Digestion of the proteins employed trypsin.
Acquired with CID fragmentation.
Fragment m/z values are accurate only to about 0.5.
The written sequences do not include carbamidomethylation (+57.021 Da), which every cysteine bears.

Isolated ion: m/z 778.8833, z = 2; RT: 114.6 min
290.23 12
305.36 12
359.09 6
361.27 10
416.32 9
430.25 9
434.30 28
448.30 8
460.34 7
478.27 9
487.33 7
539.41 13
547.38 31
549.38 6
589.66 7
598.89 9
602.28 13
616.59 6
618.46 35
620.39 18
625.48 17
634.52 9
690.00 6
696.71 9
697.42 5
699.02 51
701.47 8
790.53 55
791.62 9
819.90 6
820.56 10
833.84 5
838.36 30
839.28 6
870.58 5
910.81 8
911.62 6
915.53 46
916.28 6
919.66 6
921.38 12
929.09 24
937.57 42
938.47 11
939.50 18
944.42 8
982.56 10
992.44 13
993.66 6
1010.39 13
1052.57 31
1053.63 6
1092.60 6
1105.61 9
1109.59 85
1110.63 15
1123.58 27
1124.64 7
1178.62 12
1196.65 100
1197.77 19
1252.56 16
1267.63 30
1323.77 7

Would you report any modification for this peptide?
No.

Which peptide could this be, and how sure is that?
1) AAFASGDFATALEASK - 99%

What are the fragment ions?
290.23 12 b3
305.36 12 y3
359.09 6 ?
361.27 10 b4
416.32 9 y4-H2O
430.25 9 b5-H2O
434.30 28 y4
448.30 8 b5
460.34 7 y9-H2O^2
478.27 9 ?
487.33 7 b6-H2O
539.41 13 ?
547.38 31 y5
549.38 6 ?
589.66 7 ?
598.89 9 y12^2
602.28 13 b7-H2O
616.59 6 ?
618.46 35 y6
620.39 18 b7
625.48 17 y13-H2O^2
634.52 9 y13^2
690.00 6 ?
696.71 9 ?
697.42 5 ?
699.02 51 y14-H2O^2
701.47 8 y7-H2O
790.53 55 y8
791.62 9 y8 13C
819.90 6 ?
820.56 10 ?
833.84 5 ?
838.36 30 b9
839.28 6 b9 13C
870.58 5 ?
910.81 8 ?
911.62 6 ?
915.53 46 ?
916.28 6 ?
919.66 6 y9-H2O
921.38 12 b10-H2O
929.09 24 ?
937.57 42 y9
938.47 11 y9 13C
939.50 18 b10
944.42 8 ?
982.56 10 a11
992.44 13 b11-H2O
993.66 6 ?
1010.39 13 b11
1052.57 31 y10
1053.63 6 y10 13C
1092.60 6 y11-NH3
1105.61 9 b12-H2O
1109.59 85 y11
1110.63 15 y11 13C
1123.58 27 b12
1124.64 7 b12 13C
1178.62 12 y12-H2O
1196.65 100 y12
1197.77 19 y12 13C
1252.56 16 b13
1267.63 30 y13
1323.77 7 b14

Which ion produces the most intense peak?
Peak m/z 1196.65 -> y12: the last 12 residues (SGDFATALEASK), charge 1+.